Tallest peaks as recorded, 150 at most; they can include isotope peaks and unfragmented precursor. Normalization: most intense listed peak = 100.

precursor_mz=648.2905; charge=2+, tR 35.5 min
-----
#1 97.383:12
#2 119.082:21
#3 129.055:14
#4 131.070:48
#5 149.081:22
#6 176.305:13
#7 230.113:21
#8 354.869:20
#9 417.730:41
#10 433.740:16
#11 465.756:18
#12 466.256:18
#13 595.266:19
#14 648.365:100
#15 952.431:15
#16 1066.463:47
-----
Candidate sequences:
1. TQNDELTMGMR (prob. 90%)
Modifications: none
Formula: C50H86N16O20S2
Error: +1.4 ppm
Backbone bonds with an ion: 3 of 10
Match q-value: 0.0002
From protein: Exosome complex exonuclease DIS3 (DIS3, Q08162)
Position in protein: 665-675
Taxon: Saccharomyces cerevisiae
Measured neutral mass: 1294.566 Da
Residues whose order the peaks leave open: T1-Q2, D4-L6, T7-R11
Fragment matches: b2 = 230.113, y5 = 595.266, y8 = 952.431, y9 = 1066.463

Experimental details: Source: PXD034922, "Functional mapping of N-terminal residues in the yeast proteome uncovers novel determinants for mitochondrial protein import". The sample material stems from Saccharomyces cerevisiae. Conditions of this sample: strain: BY4741; material: cells; genotype: NAT3-protein A tagged; treatment: bait Nat3p (NatB); extract: IgG affinity purification of translating ribosomes (sel-TRAP). The digesting enzyme was trypsin. Precursors were fragmented using HCD; instrument: Q Exactive.